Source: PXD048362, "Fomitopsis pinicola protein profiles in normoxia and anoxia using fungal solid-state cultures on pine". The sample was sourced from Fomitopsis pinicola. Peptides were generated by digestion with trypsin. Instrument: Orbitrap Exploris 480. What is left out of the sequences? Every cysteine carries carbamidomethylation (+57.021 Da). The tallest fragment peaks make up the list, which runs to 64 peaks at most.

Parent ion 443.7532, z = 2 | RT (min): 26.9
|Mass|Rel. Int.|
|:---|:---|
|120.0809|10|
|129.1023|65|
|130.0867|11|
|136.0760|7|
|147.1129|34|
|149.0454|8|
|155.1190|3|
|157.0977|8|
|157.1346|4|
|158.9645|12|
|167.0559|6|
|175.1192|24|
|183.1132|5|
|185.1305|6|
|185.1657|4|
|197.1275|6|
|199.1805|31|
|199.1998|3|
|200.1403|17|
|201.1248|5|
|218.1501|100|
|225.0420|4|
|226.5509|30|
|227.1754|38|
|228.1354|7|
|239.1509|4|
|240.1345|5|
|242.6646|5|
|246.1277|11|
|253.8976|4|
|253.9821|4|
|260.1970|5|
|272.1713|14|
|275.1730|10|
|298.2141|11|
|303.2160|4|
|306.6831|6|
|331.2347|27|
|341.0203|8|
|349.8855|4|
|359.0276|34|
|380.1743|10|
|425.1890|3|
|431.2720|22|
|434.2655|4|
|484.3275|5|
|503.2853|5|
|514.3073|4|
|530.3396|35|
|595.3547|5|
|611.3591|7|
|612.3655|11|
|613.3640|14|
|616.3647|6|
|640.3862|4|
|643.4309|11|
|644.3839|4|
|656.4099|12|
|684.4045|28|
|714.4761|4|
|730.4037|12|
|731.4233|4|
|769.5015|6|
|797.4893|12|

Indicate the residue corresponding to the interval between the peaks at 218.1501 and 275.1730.
With a residue mass of 57.0215, glycine (G) matches the gap of 57.0229.

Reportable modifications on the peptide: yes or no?
No.

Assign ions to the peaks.
147.1129  y1
218.1501  y2
275.1730  y3
503.2853  y5
616.3647  y6
730.4037  y7
157.0977  b2
130.0867  y1-NH3
200.1403  y2-H2O
201.1248  y2-NH3
129.1023  a2
228.1354  internal VGA

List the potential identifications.
GVNLEVGAK
Estimated probability: 99%

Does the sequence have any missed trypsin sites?
Zero.

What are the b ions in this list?
b2.